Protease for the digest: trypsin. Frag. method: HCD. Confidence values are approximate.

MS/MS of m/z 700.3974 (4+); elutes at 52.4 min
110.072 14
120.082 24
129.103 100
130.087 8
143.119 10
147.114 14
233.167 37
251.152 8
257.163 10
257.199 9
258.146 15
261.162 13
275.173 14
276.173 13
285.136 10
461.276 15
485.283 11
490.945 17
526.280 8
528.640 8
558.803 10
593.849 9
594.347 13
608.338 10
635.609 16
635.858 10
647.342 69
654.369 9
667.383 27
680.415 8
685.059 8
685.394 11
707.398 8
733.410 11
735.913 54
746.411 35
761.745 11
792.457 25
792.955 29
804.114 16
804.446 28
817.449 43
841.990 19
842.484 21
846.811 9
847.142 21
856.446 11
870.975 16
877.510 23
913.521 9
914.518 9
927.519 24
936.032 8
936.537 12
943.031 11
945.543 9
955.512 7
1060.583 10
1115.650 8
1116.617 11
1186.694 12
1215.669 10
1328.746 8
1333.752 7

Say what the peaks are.
129.10 -> y(1)-H2O, 647.34 -> y(6), 735.91 -> y(14)++, 817.45 -> y(8), 233.17 -> a(2), 746.41 -> y(7), 792.96 -> y(15)++ iso1, 804.45 -> y(22)+++ iso1, 667.38 -> y(13)++, 792.46 -> y(15)++, 927.52 -> b(16)++, 120.08 -> immonium F, 877.51 -> y(17)++, 847.14 -> y(23)+++ iso1, 841.99 -> y(16)++, 490.95 -> y(14)+++, 870.98 -> b(15)++, 804.11 -> y(22)+++, 258.15 -> y(2)-NH3, 461.28 -> y(4), 147.11 -> y(1), 275.17 -> y(2), 110.07 -> immonium H, 276.17 -> internal FK, 594.35 -> y(12)++ iso1, 261.16 -> b(2), 1186.69 -> y(12), 685.39 -> b(18)+++ iso1, 733.41 -> b(12)++, 943.03 -> y(18)++, 558.80 -> b(9)++, 1215.67 -> b(10), 608.34 -> b(10)++, 257.16 -> y(2)-H2O, 285.14 -> internal HF, 257.20 -> internal KK, 846.81 -> y(23)+++, 593.85 -> y(12)++, 945.54 -> y(9), 914.52 -> b(7), 1115.65 -> y(11), 130.09 -> y(1)-NH3, 685.06 -> b(18)+++, 680.42 -> b(5), 1328.75 -> b(11), 251.15 -> internal IH, 528.64 -> y(15)+++, 1333.75 -> y(13)

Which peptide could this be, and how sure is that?
LFKKYSFMAVIHFAGLKAVGESVQK
Match confidence: confident

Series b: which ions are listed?
b2, b5, b7, b9, b10, b11, b12, b15, b16 and b18.

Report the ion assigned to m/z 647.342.
The ion y(6) gives the peak at m/z 647.342; it corresponds to the last 6 residues (GESVQK), charge 1+.

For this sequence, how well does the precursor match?
Theoretical m/z = 700.3911, thus error = +9.0 ppm.